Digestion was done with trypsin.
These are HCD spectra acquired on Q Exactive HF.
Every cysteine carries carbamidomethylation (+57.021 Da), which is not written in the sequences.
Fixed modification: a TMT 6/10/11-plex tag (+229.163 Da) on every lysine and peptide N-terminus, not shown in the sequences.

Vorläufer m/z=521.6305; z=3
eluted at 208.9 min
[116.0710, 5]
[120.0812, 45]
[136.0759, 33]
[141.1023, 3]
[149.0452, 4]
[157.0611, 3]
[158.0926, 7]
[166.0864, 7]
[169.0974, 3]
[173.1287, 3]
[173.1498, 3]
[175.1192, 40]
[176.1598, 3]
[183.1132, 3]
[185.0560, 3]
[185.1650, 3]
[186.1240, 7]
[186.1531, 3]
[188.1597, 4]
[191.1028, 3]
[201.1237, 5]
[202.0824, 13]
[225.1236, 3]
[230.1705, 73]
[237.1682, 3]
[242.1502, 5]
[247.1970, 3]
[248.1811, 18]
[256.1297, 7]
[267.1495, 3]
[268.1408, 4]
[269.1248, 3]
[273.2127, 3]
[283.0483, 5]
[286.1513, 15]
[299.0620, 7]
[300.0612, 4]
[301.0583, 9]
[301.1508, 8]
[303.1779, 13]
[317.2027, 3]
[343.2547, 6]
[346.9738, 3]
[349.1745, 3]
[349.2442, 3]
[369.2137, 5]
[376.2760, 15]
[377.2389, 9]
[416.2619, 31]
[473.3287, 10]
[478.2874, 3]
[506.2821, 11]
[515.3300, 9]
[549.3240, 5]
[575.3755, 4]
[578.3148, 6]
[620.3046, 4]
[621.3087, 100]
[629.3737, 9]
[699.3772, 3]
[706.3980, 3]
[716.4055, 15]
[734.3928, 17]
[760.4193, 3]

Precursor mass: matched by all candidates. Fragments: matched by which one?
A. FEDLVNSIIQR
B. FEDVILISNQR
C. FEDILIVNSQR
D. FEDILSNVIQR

D, peptide FEDILSNVIQR.

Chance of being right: 99%
What each peak is: 621.3087 b3, 230.1705 whole tag, 120.0812 immonium F, 175.1192 y1, 416.2619 y3, 734.3928 b4, 716.4055 y6, 286.1513 y2-NH3, 202.0824 int(SN), 303.1779 y2, 506.2821 b2, 515.3300 y4, 629.3737 y5, 377.2389 b1, 301.1508 int(SNV), 158.0926 y1-NH3, 242.1502 int(IQ), 201.1237 int(LS), 699.3772 y6-NH3, 349.2442 a1, 183.1132 int(LS-H2O), 173.1287 int(LS-CO), 478.2874 a2, 706.3980 a4